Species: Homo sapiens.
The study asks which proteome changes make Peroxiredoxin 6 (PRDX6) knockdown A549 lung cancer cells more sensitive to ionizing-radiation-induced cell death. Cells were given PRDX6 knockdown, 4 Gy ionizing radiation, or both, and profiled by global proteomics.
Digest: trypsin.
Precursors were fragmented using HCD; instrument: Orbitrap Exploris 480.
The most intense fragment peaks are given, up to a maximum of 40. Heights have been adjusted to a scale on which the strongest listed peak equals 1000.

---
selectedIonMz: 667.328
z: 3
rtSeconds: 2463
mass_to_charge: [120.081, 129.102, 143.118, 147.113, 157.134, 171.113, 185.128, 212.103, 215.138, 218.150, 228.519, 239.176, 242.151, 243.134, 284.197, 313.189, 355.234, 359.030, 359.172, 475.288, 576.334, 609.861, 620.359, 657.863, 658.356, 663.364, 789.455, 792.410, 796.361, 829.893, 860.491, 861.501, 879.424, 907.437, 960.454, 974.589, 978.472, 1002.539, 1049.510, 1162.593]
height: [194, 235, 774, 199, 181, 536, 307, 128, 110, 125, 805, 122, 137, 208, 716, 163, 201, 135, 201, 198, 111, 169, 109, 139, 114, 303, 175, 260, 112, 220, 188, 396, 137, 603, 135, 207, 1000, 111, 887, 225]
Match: IQ(deam)VLQQQADDAEERAER
Match confidence: tentative, 50%
Also possible: IQVLQQQADDAEERAER isolated at M+1 (speculative, 5%)
Fragment ions (top candidate): y14 2+ 829.893; y15 2+ 879.424; b2 243.134; a2 215.138